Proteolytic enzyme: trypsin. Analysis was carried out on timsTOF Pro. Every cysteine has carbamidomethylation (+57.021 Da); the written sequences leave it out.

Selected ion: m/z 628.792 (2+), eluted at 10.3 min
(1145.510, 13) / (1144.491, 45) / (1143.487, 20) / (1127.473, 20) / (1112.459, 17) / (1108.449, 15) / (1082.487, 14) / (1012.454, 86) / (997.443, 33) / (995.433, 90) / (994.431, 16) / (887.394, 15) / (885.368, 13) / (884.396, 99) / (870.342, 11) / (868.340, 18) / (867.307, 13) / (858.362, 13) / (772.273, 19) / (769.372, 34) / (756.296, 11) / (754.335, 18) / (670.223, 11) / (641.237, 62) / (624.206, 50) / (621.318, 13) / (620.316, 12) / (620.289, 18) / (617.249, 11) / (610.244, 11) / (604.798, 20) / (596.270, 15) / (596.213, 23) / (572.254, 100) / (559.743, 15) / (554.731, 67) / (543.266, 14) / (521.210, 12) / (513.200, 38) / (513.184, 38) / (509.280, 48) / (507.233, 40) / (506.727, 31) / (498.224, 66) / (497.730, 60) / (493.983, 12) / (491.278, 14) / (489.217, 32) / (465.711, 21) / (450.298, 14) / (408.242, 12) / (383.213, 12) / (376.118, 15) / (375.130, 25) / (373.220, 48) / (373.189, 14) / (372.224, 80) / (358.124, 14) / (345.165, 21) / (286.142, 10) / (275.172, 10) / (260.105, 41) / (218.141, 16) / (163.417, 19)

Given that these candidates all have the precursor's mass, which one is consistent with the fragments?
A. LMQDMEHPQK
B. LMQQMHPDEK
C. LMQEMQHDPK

A

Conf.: 99%
Peaks accounted for:
ion	m/z
y2+	275.172
y3+	372.224
y4+	509.280
y6+	769.372
y7+	884.396
y8+	1012.454
y8++	506.727
y9+	1143.487
y9++	572.254
b3+	373.189
b7+	885.368
y4-H2O+	491.278
y5-H2O+	620.316
y8-H2O+	994.431
y8-NH3+	995.433
y8-H2O++	497.730
y8-NH3++	498.224
b7-NH3+	868.340
precursor-NH3++	620.289
MQ internal	260.105
DME internal	376.118